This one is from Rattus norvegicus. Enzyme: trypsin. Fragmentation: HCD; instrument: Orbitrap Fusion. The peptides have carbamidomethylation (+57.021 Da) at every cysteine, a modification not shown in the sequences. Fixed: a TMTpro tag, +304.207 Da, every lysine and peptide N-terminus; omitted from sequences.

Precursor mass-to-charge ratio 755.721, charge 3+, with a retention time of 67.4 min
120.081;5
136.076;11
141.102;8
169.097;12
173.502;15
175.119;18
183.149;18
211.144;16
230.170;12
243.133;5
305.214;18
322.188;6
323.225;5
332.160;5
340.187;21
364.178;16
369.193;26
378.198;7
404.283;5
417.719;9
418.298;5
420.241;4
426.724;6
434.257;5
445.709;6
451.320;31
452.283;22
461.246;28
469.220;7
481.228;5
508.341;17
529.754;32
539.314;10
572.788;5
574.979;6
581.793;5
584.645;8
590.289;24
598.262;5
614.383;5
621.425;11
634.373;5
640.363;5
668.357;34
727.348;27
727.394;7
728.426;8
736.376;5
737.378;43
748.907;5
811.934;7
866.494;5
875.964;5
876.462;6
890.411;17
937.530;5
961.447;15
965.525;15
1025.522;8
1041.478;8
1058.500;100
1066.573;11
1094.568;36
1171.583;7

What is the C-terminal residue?
That is arginine (R).

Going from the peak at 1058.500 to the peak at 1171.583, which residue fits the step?
The two peaks differ by 113.083; this matches leucine or isoleucine (L/I), residue mass 113.084.

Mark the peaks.
175.119: y1, 461.246: y5, 590.289: y6, 727.348: y7, 364.178: y7(2+), 890.411: y8, 445.709: y8(2+), 961.447: y9, 481.228: y9(2+), 1058.500: y10, 529.754: y10(2+), 1171.583: y11, 452.283: b1, 539.314: b2, 668.357: b3, 965.525: b6, 1094.568: b7, 1041.478: y10-NH3, 737.378: b4-H2O, 640.363: a3, 937.530: a6, 1066.573: a7, 141.102: int. PA-CO, 169.097: int. PA, 183.149: int. PL-CO, 211.144: int. PL, 243.133: int. LE, 332.160: int. PAY, 340.187: int. PLE, 469.220: int. PAYH, 598.262: int. PAYHE, 120.081: immonium F, 136.076: immonium Y, 305.214: intact tag

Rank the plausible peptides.
FSESPLEIPAYHEGASAR
Estimated probability: 0.99
Runners-up: n/a

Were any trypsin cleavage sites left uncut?
Missed sites: 0.